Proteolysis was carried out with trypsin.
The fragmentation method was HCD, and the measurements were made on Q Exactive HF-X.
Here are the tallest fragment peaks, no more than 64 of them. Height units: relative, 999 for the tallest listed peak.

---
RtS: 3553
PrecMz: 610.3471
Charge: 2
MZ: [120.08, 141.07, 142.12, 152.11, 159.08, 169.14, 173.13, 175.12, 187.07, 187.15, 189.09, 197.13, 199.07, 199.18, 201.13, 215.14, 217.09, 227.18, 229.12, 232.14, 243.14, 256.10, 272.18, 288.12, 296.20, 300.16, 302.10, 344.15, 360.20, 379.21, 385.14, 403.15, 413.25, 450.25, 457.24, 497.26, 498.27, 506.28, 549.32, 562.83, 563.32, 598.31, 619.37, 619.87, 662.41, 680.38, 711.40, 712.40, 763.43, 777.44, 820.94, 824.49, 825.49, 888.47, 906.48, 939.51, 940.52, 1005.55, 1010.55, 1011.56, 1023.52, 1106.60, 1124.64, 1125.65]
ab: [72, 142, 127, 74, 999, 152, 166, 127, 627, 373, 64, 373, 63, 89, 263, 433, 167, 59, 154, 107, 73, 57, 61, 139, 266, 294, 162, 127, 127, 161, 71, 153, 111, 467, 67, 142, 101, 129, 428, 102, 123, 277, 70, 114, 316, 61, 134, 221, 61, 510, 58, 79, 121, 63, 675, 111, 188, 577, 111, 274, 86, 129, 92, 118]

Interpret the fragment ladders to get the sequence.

The precursor at m/z 610.3471 with charge 2+ has a neutral mass of 1218.680 Da.

Take water plus a proton (19.018) as the start and read the y series from the C-terminus:
y1 175.12: +156.10 = R
y2 232.14: +57.02 = G
y3 379.21: +147.07 = F
y4 450.25: +71.04 = A
y5 549.32: +99.07 = V
y6 662.41: +113.09 = L/I
y7 777.44: +115.03 = D
y8 906.48: +129.04 = E
y9 1005.55: +99.07 = V
y10 1106.60: +101.05 = T
Between the last y ion and the whole peptide (MH+): 113.09 = L/I

matched_peptide = LTVEDLVAFGR; calculated_mass = 1218.661 Da. Note that the steps do not separate L from I.

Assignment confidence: secure
Assigned peaks:
y1	175.12
y2	232.14
y3	379.21
y4	450.25
y5	549.32
y6	662.41
y7	777.44
y8	906.48
y9	1005.55
y10	1106.60
b2	215.14
y8-H2O	888.47
b2-H2O	197.13
b3-H2O	296.20
a2	187.15
TV-CO internal	173.13
TV internal	201.13
VE internal	229.12
VED internal	344.15
VEDL internal	457.24
imm. F	120.08
Probable co-eluting peptide: DADTGELLADLITHGQR (3+), giving b2 187.07, b3 302.10, y3 360.20, b4 403.15, y4 497.26, y5 598.31, y6 711.40, y7 824.49, y8 939.51, y9 1010.55